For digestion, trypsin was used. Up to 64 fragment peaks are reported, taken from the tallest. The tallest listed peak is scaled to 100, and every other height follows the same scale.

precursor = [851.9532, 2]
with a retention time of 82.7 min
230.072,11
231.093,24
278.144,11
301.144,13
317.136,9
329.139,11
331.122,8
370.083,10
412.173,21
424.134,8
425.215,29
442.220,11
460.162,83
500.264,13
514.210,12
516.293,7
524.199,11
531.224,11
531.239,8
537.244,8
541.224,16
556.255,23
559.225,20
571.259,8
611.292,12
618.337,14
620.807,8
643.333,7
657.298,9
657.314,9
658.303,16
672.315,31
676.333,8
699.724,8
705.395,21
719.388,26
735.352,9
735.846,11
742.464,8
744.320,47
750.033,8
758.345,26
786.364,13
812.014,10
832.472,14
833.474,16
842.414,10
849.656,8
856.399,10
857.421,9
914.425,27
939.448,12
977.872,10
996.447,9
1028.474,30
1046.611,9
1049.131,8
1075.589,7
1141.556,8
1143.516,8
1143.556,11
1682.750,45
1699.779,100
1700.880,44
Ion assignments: {"y6": 618.34, "y7": 719.39, "y8": 832.47, "y10": 1046.61, "b6": 657.31, "b7": 758.35}
Putative peptide: VAEDLETIITAVDSVK
Estimated probability: 0.90
Calculated monoisotopic mass: 1701.9036 Da; Matched intensity: 9%; Precursor neutral mass: 1701.892 Da